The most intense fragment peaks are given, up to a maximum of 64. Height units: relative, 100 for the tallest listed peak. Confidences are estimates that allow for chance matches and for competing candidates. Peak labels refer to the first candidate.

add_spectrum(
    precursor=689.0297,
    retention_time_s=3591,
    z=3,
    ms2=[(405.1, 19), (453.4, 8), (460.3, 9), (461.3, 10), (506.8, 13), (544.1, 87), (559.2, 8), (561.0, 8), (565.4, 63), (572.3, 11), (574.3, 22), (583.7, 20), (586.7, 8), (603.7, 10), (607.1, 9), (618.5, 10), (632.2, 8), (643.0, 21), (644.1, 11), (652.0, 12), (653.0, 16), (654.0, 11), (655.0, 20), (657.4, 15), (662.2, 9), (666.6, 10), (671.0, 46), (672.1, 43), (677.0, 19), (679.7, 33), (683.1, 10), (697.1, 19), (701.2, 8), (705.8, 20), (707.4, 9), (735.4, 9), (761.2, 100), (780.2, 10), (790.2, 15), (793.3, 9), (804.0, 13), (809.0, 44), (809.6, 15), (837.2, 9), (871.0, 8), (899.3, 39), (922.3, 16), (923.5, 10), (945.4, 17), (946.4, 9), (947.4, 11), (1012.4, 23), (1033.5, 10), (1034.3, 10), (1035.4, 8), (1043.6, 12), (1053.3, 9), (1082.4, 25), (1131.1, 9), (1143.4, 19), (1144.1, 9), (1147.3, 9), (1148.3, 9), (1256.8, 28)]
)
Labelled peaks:
mz,ion
544.1,y(6)
809.0,y(8)
922.3,y(9)
1053.3,y(10)
583.7,y(11)++
899.3,b(8)
1012.4,b(9)
506.8,b(9)++
1143.4,b(10)
572.3,b(10)++
697.1,b(12)++
761.2,b(13)++
683.1,precursor-H2O+++
Suggested sequence: RFALPNAEIMIHQPSGGAR [probable]
Mods: none
Chemical formula: C90H145N29O25S
Error: -0.7 ppm
Matched intensity: 35%
Cleavages seen: 6 of 18
Order not shown by the fragments: R1-E8, P14-R19

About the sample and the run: Proteins were digested with trypsin. MS/MS on Orbitrap Fusion Lumos, fragmentation by CID. The fragment scans are low resolution (about ±0.5 m/z).